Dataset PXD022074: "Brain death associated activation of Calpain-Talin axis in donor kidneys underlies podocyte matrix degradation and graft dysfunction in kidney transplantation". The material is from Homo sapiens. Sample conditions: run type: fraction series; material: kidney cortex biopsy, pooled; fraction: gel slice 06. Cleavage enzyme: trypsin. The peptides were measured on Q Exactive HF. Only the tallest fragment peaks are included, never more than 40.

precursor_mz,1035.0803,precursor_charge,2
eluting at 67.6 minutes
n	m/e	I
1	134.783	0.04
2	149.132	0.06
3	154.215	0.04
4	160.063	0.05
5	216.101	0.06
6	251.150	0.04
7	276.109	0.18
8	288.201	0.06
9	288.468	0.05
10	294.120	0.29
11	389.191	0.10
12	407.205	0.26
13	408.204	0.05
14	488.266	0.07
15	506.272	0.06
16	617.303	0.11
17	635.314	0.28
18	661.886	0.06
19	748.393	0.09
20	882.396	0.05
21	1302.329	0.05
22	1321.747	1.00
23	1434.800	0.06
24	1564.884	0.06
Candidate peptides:
  (ac)-NHLVEIPPNLPSSLVELR - 40%
  another sequence or form - 60%
Matched peaks:
251.150	internal HL
276.109	b(2)-H2O
288.201	y(2)
294.120	b(2)
389.191	b(3)-H2O
407.205	b(3)
488.266	b(4)-H2O
506.272	b(4)
617.303	b(5)-H2O
635.314	b(5)
748.393	b(6)
1321.747	y(12)